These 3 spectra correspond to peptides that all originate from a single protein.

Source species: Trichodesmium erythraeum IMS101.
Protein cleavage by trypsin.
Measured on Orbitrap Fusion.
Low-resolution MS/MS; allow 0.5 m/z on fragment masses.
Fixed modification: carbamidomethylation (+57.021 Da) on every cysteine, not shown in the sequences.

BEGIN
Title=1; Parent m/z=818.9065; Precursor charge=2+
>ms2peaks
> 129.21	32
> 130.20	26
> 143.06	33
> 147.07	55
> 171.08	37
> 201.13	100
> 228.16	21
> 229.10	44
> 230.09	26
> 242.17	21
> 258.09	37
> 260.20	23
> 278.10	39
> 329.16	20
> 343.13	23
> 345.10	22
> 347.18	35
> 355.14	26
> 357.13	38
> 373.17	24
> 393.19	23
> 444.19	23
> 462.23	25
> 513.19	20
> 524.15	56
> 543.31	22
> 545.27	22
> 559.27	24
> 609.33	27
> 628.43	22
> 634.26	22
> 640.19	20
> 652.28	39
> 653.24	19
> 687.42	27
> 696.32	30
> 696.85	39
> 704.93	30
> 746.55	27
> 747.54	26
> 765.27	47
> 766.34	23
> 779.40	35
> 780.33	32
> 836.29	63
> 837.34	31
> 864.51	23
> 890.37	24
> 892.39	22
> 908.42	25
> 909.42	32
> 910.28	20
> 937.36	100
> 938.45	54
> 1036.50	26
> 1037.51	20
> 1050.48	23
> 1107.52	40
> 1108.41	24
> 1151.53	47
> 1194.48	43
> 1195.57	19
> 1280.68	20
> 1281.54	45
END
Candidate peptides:
1) DLQEDKEGLFDSIK (confidence 99%)
Fragment assignments:
y1+ 147.07
a2+ 201.13
b2+ 229.10
y2-H2O+ 242.17
y2+ 260.20
a3+ or y3-H2O+ 329.16
y3+ 347.18
b3+ 357.13
y4-H2O+ 444.19
y4+ 462.23
y5+ 609.33
y12++ 704.93
y7+ 779.40
y8-H2O+ 890.37
y8+ 908.42
y9+ 1036.50
y9+ M+1 1037.51
y10+ 1151.53
y11+ 1280.68

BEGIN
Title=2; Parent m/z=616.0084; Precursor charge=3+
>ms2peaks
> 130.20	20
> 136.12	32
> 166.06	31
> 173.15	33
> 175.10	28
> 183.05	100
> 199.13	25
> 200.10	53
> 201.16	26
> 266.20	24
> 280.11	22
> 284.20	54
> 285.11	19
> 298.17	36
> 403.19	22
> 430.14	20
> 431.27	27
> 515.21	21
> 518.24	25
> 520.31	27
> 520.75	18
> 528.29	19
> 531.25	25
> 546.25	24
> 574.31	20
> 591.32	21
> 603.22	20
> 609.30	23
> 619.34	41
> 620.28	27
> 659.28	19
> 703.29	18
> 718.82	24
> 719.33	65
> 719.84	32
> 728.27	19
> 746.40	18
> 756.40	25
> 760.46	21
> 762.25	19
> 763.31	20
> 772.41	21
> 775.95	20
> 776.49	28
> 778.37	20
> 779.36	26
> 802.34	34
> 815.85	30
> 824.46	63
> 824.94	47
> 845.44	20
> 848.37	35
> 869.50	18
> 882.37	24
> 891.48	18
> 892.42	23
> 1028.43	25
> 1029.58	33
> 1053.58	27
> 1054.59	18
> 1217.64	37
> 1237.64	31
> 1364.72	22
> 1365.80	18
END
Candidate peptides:
1) AQPLSLAHHLLAYFHK (confidence 99%)
Fragment assignments:
y1-NH3+ 130.20
imm. Y 136.12
b2-NH3+ 183.05
b2+ 200.10
y2-H2O+ 266.20
b3-NH3+ 280.11
y2+ 284.20
y3+ 431.27
y8++ 515.21
b11++ 591.32
y12++ 719.33
y6-H2O+ 760.46
y6+ 778.37
y14++ 824.46
y7+ 891.48
y8+ 1028.43

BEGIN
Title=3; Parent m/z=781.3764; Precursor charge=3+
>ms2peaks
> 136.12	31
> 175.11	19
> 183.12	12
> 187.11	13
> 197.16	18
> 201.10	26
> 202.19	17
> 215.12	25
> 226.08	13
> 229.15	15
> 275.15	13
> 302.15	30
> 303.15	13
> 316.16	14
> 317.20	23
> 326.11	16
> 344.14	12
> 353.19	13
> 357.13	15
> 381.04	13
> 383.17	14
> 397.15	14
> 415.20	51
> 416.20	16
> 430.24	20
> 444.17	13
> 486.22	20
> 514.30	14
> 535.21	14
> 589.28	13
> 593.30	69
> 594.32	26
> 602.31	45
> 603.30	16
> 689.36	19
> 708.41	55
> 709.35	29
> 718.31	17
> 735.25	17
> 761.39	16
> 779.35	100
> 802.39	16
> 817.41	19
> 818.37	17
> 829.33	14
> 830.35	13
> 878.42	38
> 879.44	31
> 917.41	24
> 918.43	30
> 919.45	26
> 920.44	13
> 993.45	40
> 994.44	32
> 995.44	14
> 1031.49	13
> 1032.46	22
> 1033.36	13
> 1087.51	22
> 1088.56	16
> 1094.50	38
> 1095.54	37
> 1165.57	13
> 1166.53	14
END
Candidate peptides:
1) LTEAVAEDFSNATDVADYLAAR (confidence 99%)
Fragment assignments:
imm. Y 136.12
y1+ 175.11
a2+ 187.11
b2-H2O+ 197.16
b2+ 215.12
a3+ 316.16
y3+ 317.20
b3-H2O+ 326.11
b3+ 344.14
b4-H2O+ 397.15
b4+ 415.20
b4+ M+1 416.20
y4+ 430.24
a5+ 486.22
b5+ 514.30
b11++ 589.28
y5+ 593.30
y5+ M+1 594.32
y6+ 708.41
y6+ M+1 709.35
y7-H2O+ 761.39
y7+ 779.35
b8+ 829.33
y8+ 878.42
y9+ 993.45
y9+ M+1 994.44
y10+ 1094.50
y11+ 1165.57

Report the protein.
Argininosuccinate lyase (argH, Q118A3).

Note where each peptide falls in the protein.
AQPLSLAHHLLAYFHK (163-178), DLQEDKEGLFDSIK (323-336), LTEAVAEDFSNATDVADYLAAR (360-381).

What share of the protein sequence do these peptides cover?
11% of the sequence (52 out of 463 residues).